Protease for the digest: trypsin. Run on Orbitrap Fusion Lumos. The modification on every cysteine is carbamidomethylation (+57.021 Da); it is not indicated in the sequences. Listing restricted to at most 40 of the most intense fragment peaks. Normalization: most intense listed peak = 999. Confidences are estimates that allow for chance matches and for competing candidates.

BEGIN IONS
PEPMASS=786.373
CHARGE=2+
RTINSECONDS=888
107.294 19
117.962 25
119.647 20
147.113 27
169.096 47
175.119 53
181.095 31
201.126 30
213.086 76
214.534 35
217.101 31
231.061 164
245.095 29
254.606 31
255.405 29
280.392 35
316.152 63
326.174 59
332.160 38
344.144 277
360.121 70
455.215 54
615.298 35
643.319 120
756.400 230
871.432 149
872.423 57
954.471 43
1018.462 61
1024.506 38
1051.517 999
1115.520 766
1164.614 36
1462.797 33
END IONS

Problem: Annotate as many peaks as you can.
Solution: {"1051.517": "y9-CH4SO", "1115.520": "y9", "344.144": "b3", "756.400": "y6", "231.061": "b2", "871.432": "y7", "643.319": "y5", "360.121": "internal PM[Oxidation]D", "316.152": "a3", "1018.462": "y8", "175.119": "y1", "954.471": "y8-CH4SO", "217.101": "internal PM[Oxidation]-CO", "245.095": "internal PM[Oxidation]"}

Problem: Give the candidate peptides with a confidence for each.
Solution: DDILPM[Oxidation]DLGTFYR (99%)